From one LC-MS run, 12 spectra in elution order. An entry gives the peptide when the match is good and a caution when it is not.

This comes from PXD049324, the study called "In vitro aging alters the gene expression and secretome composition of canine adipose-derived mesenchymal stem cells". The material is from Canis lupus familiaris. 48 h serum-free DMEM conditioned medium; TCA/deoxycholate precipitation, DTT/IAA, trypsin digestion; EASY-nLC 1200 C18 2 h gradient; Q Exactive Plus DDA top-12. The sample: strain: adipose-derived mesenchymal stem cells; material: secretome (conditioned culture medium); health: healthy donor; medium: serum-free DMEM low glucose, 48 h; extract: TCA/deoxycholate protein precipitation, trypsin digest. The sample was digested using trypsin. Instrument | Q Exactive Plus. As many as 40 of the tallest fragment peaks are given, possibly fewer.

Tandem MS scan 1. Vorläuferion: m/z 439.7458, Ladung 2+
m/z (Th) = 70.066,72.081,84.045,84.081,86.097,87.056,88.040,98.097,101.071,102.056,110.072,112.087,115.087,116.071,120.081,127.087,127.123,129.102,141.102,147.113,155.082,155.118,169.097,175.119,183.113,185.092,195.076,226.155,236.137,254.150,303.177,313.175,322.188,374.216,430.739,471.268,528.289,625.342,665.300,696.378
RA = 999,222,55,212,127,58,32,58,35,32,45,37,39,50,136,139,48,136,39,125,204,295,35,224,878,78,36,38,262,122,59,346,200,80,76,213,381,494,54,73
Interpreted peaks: 70.066 -> immonium P, 72.081 -> immonium V, 98.097 -> a1+, 112.087 -> immonium R-NH3, 127.087 -> int PG-CO, 141.102 -> int AP-CO, 155.082 -> int PG, 155.118 -> a2+, 169.097 -> int AP, 175.119 -> y1+, 183.113 -> b2+, 226.155 -> a3+, 236.137 -> y5++, 254.150 -> b3+, 303.177 -> y3+, 313.175 -> y7++, 374.216 -> y4+, 430.739 -> prec-H2O++, 471.268 -> y5+, 528.289 -> y6+, 625.342 -> y7+, 696.378 -> y8+
Putative peptide: [Delta:H(2)C(2)]-VGAPGPAGAR (0.85) / anything else (0.15)
Modifications: an acetaldehyde adduct on the N-terminus; Precursor mass error: +0.1 ppm; Taxon: Canis lupus; Observed mass: 877.477 Da

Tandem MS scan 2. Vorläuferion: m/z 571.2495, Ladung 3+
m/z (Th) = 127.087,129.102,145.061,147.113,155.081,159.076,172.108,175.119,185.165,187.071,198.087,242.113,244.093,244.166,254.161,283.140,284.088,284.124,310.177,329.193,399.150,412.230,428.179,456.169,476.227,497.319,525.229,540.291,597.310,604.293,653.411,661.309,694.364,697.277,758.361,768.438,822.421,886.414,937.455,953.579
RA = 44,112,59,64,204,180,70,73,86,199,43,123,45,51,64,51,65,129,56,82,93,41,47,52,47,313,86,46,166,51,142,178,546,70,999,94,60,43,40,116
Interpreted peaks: 127.087 -> int PG-CO, 145.061 -> int GS, 155.081 -> int PG, 159.076 -> a2+, 175.119 -> y1+, 187.071 -> b2+, 242.113 -> int PGS, 244.093 -> int N[Deamidated]GA, 254.161 -> y2-H2O+, 283.140 -> int PGQ, 284.124 -> b3+, 329.193 -> y3+, 399.150 -> int PGEN[Deamidated], 412.230 -> y4-CH4SO+, 428.179 -> b5+, 456.169 -> int PGEN[Deamidated]G, 476.227 -> y4+, 525.229 -> b6+, 540.291 -> y5-CH4SO+, 597.310 -> y6-CH4SO+, 604.293 -> y5+, 661.309 -> y6+, 694.364 -> y7-CH4SO+, 758.361 -> y7+, 822.421 -> y9-CH4SO+, 886.414 -> y9+, 937.455 -> y10-CH4SO+
Putative peptide: GEPGSPGEN[Deamidated]GAPGQM[Oxidation]GPR (0.95)
Modifications: deamidation on N9 and oxidation on M15; Precursor mass error: -0.1 ppm; Observed mass: 1710.727 Da

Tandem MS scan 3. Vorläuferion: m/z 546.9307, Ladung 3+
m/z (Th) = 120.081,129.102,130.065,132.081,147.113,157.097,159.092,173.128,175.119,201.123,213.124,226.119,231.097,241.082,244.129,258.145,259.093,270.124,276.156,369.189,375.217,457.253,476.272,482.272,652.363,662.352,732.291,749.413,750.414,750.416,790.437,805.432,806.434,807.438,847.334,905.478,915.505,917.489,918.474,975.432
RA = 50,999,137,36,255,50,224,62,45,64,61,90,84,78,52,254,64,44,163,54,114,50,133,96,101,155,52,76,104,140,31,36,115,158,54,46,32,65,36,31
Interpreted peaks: 129.102 -> y1-H2O+, 147.113 -> y1+, 159.092 -> immonium W, 258.145 -> b2+, 276.156 -> y2+, 476.272 -> y4+, 662.352 -> y5+, 790.437 -> y6+, 847.334 -> b7+, 905.478 -> y7+, 975.432 -> b8+
Putative peptide: KEEETDDKWTVEK selected as M+2 (0.99)
Modifications: none; Observed mass: 1637.770 Da (M+2 peak)

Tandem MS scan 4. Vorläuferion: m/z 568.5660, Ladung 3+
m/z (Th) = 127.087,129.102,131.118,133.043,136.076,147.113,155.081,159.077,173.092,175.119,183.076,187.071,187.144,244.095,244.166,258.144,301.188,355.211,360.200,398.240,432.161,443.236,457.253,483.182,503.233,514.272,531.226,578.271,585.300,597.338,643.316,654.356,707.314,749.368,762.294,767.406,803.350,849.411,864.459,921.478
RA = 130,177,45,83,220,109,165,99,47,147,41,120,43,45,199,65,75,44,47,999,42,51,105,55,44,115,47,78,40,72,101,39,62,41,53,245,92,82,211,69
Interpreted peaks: 133.043 -> immonium C(cam), 136.076 -> immonium Y, 173.092 -> a2+, 175.119 -> y1+, 183.076 -> b2-H2O+, 360.200 -> y3+, 443.236 -> y4-CH4SO+, 483.182 -> b5-H2O+, 514.272 -> y5-CH4SO+, 578.271 -> y5+, 643.316 -> y6-CH4SO+, 707.314 -> y6+, 803.350 -> y7-CH4SO+
Putative peptide: EADQGAYTC[Carbamidomethyl]EAM[Oxidation]NAR selected as M+1 (0.85) / anything else (0.15)
Modifications: carbamidomethylation on C9 and oxidation on M12; Observed mass: 1702.676 Da (M+1 peak)

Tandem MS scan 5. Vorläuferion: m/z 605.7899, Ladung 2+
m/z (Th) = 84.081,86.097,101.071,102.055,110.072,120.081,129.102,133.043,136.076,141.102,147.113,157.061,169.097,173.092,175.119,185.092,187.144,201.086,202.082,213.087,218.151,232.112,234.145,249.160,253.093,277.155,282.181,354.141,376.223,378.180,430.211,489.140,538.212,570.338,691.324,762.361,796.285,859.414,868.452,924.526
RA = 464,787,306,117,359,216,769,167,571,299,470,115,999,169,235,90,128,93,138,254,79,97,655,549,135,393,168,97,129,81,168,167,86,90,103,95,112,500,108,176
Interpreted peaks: nothing assigned
Putative peptide: unassigned
Observed mass: 1209.565 Da

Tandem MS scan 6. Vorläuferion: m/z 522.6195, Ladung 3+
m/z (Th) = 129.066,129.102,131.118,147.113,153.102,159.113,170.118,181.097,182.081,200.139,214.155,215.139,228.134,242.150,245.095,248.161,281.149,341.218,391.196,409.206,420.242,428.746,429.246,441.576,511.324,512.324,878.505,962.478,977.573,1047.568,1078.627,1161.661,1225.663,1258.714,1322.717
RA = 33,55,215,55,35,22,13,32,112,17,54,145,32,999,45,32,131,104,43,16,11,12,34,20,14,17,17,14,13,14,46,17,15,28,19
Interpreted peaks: 129.102 -> y1-H2O+, 147.113 -> y1+, 215.139 -> a2+, 248.161 -> y2+, 441.576 -> y11+++, 878.505 -> y7+, 977.573 -> y8+, 1078.627 -> y9+, 1161.661 -> y10-CH4SO+, 1225.663 -> y10+, 1258.714 -> y11-CH4SO+, 1322.717 -> y11+
Putative peptide: EIPM[Oxidation]TVYRPTITK selected as M+1 (0.85) / anything else (0.15)
Modifications: oxidation on M4; Observed mass: 1564.837 Da (M+1 peak)

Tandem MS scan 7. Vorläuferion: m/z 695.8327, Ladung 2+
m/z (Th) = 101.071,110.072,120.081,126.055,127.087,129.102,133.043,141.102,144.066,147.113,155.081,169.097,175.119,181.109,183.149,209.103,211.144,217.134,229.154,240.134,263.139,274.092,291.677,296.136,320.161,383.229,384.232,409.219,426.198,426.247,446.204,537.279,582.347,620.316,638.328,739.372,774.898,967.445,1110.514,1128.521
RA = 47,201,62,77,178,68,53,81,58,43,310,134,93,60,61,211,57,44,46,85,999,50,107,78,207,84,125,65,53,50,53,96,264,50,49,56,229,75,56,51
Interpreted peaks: 101.071 -> immonium Q, 110.072 -> immonium H, 120.081 -> immonium F, 127.087 -> int GP-CO, 155.081 -> int GP, 181.109 -> a2+, 209.103 -> b2+, 263.139 -> y2+, 296.136 -> b3+, 320.161 -> y3+, 409.219 -> b4+, 446.204 -> y5-H2O+, 537.279 -> b5+, 620.316 -> b6-H2O+, 638.328 -> b6+, 739.372 -> b7+, 967.445 -> b10-NH3+, 1110.514 -> b12-H2O+, 1128.521 -> b12+
Putative peptide: HASLQTTSTGSGPF (0.99)
Modifications: none; Precursor mass error: -1.2 ppm; Observed mass: 1389.651 Da

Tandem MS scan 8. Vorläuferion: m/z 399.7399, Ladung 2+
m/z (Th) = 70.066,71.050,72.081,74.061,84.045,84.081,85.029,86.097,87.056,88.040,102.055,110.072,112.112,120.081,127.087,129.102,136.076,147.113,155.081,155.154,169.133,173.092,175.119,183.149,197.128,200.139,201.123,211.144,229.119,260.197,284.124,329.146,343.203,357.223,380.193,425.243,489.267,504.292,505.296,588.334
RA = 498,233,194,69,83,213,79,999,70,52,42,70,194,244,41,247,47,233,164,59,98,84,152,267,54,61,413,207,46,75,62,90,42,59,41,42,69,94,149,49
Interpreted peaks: 72.081 -> immonium V, 84.081 -> immonium K-NH3, 86.097 -> immonium L/I, 87.056 -> immonium N, 88.040 -> immonium D, 112.112 -> a1+, 129.102 -> y1-H2O+, 147.113 -> y1+, 183.149 -> a2+, 211.144 -> b2+, 260.197 -> y2+, 329.146 -> int VDN, 425.243 -> b4+, 489.267 -> y4+, 588.334 -> y5+
Putative peptide: [Delta:H(2)C(2)]-LAVDNIK (0.70) / anything else (0.30)
Observed mass: 797.465 Da

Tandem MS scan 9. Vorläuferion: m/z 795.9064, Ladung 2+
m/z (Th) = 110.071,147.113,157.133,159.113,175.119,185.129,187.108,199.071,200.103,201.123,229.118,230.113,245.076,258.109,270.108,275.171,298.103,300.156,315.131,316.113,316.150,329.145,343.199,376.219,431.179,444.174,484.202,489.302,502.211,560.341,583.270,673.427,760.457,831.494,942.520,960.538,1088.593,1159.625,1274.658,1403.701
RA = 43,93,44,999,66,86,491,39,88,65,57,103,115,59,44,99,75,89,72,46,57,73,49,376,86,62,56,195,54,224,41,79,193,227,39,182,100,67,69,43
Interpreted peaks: 147.113 -> y1+, 157.133 -> int LA-CO, 159.113 -> a2+, 185.129 -> int LA, 187.108 -> b2+, 200.103 -> int AQ, 201.123 -> int SL, 229.118 -> int VE, 230.113 -> int TQ, 245.076 -> int ED, 258.109 -> int QE, 275.171 -> y2+, 298.103 -> int EDA-H2O, 315.131 -> int DAQ, 316.113 -> int EDA, 316.150 -> b3+, 329.145 -> int AQE, 343.199 -> int LTQ, 376.219 -> y3+, 431.179 -> b4+, 444.174 -> int EDAQ, 484.202 -> b5-H2O+, 489.302 -> y4+, 502.211 -> b5+, 560.341 -> y5+, 673.427 -> y6+, 760.457 -> y7+, 831.494 -> y8+, 942.520 -> y9-H2O+, 960.538 -> y9+, 1088.593 -> y10+, 1159.625 -> y11+, 1274.658 -> y12+, 1403.701 -> y13+
Putative peptide: SVEDAQEASLALTQK selected as M+1 (0.99)
Modifications: none; Taxon: Canis lupus; Observed mass: 1589.798 Da (M+1 peak)

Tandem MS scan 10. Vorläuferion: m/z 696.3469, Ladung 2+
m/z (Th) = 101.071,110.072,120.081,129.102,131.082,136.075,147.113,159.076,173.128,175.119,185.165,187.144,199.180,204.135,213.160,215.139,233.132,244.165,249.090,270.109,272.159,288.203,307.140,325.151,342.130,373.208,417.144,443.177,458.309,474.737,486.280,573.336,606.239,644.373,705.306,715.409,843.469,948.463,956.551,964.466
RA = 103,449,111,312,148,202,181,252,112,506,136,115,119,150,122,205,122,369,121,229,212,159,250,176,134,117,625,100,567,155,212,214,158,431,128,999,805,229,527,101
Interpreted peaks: 101.071 -> immonium Q, 159.076 -> a2+, 175.119 -> y1+, 185.165 -> int VL-CO, 213.160 -> int VL, 249.090 -> int TM[Oxidation], 270.109 -> b3-H2O+, 288.203 -> y2+, 417.144 -> b4-H2O+, 458.309 -> y4+, 573.336 -> y5+, 644.373 -> y6+, 715.409 -> y7+, 843.469 -> y8+, 956.551 -> y9+
Putative peptide: EGTM[Oxidation]LQAADAVLR selected as M+1 (0.90)
Modifications: oxidation on M4; Taxon: Canis lupus; Observed mass: 1390.679 Da (M+1 peak)

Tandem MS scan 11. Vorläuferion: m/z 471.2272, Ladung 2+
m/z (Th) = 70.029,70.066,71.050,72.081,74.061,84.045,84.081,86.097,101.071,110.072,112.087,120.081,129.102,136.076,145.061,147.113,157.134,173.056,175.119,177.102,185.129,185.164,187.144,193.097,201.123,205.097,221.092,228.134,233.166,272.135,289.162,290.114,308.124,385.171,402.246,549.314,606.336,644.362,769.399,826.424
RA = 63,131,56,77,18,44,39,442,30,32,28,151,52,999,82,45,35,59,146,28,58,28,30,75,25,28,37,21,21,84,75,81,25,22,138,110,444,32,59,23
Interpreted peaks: 86.097 -> immonium L/I, 112.087 -> immonium R-NH3, 120.081 -> immonium F, 136.076 -> immonium Y, 145.061 -> a2+, 173.056 -> b2+, 175.119 -> y1+, 177.102 -> int GF-CO, 193.097 -> int GY-CO, 205.097 -> int GF, 221.092 -> int GY, 228.134 -> int IN, 272.135 -> y2-NH3+, 289.162 -> y2+, 308.124 -> a3+, 402.246 -> y3+, 549.314 -> y4+, 606.336 -> y5+, 769.399 -> y6+, 826.424 -> y7+
Putative peptide: N[Deamidated]GYGFINR (0.95)
Modifications: deamidation on N1; Precursor mass error: -0.5 ppm; Observed mass: 940.440 Da

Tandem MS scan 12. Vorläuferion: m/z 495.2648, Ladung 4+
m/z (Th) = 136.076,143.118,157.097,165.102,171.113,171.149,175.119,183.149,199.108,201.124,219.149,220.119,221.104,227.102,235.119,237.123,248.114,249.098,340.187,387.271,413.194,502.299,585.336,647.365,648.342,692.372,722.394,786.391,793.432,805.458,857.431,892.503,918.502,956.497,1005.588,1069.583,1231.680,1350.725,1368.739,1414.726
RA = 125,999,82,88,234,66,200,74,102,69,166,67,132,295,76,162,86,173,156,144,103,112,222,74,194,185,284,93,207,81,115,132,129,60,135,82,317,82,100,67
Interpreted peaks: 143.118 -> a2+, 171.113 -> b2+, 175.119 -> y1+, 340.187 -> int PEI, 387.271 -> y3+, 413.194 -> int FQH, 502.299 -> y4+, 585.336 -> y5-CH4SO+, 648.342 -> y11++, 722.394 -> y6-CH4SO+, 786.391 -> y6+, 793.432 -> y7-CH4SO+, 857.431 -> y7+, 892.503 -> y8-CH4SO+, 956.497 -> y8+, 1005.588 -> y9-CH4SO+, 1069.583 -> y9+, 1231.680 -> y11-CH4SO+, 1368.739 -> y12-CH4SO+, 1414.726 -> y12-H2O+
Putative peptide: GIVFQHPEIVAHM[Oxidation]DLVR selected as M+1 (0.98)
Modifications: oxidation on M13; Observed mass: 1977.030 Da (M+1 peak)